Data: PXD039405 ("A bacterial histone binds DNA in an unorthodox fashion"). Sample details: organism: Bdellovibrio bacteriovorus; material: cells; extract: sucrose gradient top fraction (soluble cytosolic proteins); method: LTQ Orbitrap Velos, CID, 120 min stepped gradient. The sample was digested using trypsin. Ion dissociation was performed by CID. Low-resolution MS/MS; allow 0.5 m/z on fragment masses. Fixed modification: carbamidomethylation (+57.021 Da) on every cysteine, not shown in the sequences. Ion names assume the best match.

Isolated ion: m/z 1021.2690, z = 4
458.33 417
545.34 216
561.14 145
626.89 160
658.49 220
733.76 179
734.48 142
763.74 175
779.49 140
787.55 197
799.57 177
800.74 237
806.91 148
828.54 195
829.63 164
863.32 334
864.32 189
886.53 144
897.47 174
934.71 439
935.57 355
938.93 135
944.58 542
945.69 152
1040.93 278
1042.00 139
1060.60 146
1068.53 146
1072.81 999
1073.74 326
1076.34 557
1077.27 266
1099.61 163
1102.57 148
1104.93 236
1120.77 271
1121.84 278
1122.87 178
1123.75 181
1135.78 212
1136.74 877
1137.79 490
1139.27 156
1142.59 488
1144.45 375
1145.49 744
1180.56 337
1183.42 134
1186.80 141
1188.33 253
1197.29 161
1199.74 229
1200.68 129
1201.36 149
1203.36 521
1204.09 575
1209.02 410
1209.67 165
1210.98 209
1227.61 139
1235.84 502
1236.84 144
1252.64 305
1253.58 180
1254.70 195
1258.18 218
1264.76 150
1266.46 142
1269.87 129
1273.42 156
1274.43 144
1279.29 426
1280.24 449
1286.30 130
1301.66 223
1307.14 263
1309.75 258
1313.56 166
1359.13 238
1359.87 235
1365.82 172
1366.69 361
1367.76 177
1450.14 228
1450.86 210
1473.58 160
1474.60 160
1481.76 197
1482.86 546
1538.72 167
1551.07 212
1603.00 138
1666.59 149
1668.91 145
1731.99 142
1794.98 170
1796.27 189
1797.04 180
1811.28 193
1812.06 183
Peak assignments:
b18^2: 1072.81
b19^2: 1136.74
y19^2: 1076.34
y25^3: 944.58
b21^2 or y11: 1235.84
b29^3: 1142.59
b33^3: 1279.29
y4: 458.33
y21^2 or b31^3: 1209.02
y20^2: 1144.45
y12: 1366.69
b7: 863.32
b10: 1252.64
y10: 1120.77
y24^2 or b23^2: 1359.13
y6: 658.49
y5: 545.34
y7: 787.55
b25^2: 1481.76
b7+i: 864.32
b10+i: 1253.58
y12+i: 1367.76
b11: 1365.82
b15: 1794.98
b10^2: 626.89
y22^2: 1273.42
y14^2: 806.91
y8: 886.53
Peptide call: RGEM[Oxidation]IMELFELTAEQHLVQPTFVMDHPVEISPLTK - low; or RGEMIM[Oxidation]ELFELTAEQHLVQPTFVMDHPVEISPLTK - low
The site of the modification is ambiguous.
Measured neutral mass: 4081.047 Da